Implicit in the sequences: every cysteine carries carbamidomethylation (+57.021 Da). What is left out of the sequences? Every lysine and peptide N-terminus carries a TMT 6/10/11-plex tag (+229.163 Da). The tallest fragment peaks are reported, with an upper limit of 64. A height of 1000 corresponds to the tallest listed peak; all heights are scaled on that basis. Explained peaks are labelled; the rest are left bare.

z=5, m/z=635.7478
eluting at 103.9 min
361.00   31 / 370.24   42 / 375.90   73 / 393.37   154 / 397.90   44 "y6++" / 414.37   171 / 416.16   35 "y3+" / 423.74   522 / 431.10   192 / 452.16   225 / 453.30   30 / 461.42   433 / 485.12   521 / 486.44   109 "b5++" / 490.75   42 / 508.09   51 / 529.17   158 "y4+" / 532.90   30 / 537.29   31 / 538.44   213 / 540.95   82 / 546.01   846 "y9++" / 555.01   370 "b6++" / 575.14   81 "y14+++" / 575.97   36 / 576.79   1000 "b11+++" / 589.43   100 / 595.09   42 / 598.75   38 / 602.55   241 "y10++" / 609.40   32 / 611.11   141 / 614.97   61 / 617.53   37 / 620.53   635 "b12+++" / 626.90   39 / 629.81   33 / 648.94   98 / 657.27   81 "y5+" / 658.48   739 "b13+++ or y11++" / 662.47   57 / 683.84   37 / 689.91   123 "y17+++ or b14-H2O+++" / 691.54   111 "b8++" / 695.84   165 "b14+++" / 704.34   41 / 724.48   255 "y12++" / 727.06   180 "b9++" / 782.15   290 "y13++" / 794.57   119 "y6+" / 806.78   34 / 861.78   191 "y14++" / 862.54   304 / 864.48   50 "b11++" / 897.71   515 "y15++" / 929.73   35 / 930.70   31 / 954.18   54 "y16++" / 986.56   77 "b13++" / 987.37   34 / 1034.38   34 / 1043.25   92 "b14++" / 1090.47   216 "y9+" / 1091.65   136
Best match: KIEAAHCLACDMLIPAQHQLLQR
Posterior probability: 99%
Mods: only the fixed ones; Calculated monoisotopic mass: 3173.7030 Da; Precursor error: -0.1 ppm; Bonds covered: 14 of 22; From protein: A-kinase anchor protein 8 (Akap8, Q9DBR0); Location: 472-494; Neutral mass: 3173.703 Da

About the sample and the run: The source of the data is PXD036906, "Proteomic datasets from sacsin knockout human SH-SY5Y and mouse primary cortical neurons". Sample origin: Mus musculus. Proteins were subjected to digestion with trypsin. Dissociation method: CID. Low-resolution MS/MS; allow 0.5 m/z on fragment masses.